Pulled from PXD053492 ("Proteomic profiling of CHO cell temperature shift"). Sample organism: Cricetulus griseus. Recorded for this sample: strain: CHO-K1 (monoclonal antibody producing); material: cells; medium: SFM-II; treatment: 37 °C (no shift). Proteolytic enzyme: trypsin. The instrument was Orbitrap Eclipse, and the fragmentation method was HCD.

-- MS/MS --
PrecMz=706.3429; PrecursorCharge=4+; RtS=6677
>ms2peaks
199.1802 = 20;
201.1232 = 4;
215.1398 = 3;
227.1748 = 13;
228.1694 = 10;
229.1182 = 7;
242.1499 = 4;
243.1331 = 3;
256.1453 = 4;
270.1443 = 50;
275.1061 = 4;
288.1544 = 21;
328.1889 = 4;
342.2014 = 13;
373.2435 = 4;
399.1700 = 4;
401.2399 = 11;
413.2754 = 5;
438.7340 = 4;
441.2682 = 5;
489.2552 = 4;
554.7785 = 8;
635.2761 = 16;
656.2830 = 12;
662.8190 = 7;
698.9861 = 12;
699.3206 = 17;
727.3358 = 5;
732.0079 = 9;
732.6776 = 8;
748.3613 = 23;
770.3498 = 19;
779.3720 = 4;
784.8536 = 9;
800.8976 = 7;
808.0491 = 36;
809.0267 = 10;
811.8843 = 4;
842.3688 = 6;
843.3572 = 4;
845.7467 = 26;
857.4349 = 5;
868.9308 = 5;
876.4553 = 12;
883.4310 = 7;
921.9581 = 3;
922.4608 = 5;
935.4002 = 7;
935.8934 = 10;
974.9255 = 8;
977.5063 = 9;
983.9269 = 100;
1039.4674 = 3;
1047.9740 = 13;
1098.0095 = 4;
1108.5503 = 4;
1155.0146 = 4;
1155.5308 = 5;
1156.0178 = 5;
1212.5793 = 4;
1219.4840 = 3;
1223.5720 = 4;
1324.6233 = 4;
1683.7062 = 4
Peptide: SSILLDVKPWDDETDMTKLEECVR
ID confidence: 0.99
Mass error: -3.2 ppm | Intensity explained: 85% | Precursor neutral mass: 2821.342 Da
Interpreted peaks: internal IL-CO at 199.18, internal SI at 201.12, internal LE-CO at 215.14, internal IL at 227.17, internal VK at 228.17, internal LD at 229.12, internal LE at 243.13, b3-H2O at 270.14, b3 at 288.15, internal LLD at 342.20, a4 at 373.24, b4 at 401.24, y7++ at 438.73, internal LLDV at 441.27, y8++ at 489.26, y9++ at 554.78, y5 at 635.28, y16+++ at 656.28, y11++ at 662.82, y17+++ at 698.99, y17+++ isotope at 699.32, y12++ at 727.34, y18+++ at 732.01, y6 at 748.36, y19+++ at 770.35, y13++ at 784.85, y20+++ at 808.05, y14++ at 842.37, y21+++ at 845.75, y7 at 876.46, b23+++ at 883.43, y15++ at 935.40, y15++ isotope at 935.89, y16-H2O++ at 974.93, y8 at 977.51, y16++ at 983.93, y17-NH3++ at 1039.47, y17++ at 1047.97, y9 at 1108.55, y19++ at 1155.01, y10 at 1223.57, y11 at 1324.62, y14 at 1683.71